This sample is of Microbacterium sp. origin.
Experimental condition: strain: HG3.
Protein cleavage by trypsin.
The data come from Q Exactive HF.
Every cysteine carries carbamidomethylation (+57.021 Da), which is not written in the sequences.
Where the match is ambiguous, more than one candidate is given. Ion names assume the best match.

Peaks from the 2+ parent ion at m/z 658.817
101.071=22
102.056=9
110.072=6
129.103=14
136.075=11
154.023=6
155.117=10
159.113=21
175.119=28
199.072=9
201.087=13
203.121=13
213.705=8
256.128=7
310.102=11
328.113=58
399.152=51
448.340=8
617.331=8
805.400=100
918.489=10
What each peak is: 175.119 (y1 +R), 617.331 (y5), 805.400 (y7 +GM), 918.489 (y8 +I), 199.072 (b2 +[Gln->pyro-Glu]-QS), 328.113 (b3 +E), 399.152 (b4 +A), 310.102 (b3-H2O), 201.087 (internal EA), 101.071 (immonium Q), 102.056 (immonium E)
Potential peptides: {"[Gln->pyro-Glu]-QSEAIGMNSIQR": "99%"}
Modified residues: cyclisation to pyroglutamate on the N-terminus; Cleavages seen: 6 of 11